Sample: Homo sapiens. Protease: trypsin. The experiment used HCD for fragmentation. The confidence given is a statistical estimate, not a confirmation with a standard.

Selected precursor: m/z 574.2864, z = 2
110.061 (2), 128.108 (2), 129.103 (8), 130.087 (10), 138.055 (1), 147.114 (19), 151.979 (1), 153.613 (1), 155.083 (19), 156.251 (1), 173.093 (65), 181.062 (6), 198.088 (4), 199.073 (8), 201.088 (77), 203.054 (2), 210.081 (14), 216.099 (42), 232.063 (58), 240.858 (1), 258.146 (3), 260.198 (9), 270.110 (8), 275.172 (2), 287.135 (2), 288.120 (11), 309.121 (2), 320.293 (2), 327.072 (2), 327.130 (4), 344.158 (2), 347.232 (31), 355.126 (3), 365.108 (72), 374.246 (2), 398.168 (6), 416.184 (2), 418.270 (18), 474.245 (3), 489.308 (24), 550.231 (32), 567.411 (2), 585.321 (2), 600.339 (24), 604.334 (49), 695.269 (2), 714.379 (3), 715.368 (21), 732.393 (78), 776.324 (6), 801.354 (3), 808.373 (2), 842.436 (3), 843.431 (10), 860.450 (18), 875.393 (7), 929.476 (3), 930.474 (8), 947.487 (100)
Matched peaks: {"129.103": "y(1)-H2O", "130.087": "y(1)-NH3", "147.114": "y(1)", "173.093": "a(2)", "198.088": "SQ-H2O internal", "201.088": "b(2)", "216.099": "SQ internal", "260.198": "y(2)", "270.110": "b(3)-H2O", "288.120": "b(3)", "344.158": "SQQ internal", "347.232": "y(3)", "398.168": "b(4)-H2O", "416.184": "b(4)", "418.270": "y(4)", "474.245": "y(9)(2+)", "489.308": "y(5)", "604.334": "y(6)", "714.379": "y(7)-H2O", "715.368": "y(7)-NH3", "732.393": "y(7)", "801.354": "b(8)", "842.436": "y(8)-H2O", "843.431": "y(8)-NH3", "860.450": "y(8)", "929.476": "y(9)-H2O", "947.487": "y(9)"}
Proposed sequence: AESQQDAASLK
Est. probability: 99%
Modifications: none
Calculated monoisotopic mass: 1146.5517 Da
Cleavages seen: 9 of 10
Taxon: Homo sapiens
Measured neutral mass: 1146.558 Da
Stretches of unproven order: A1-E2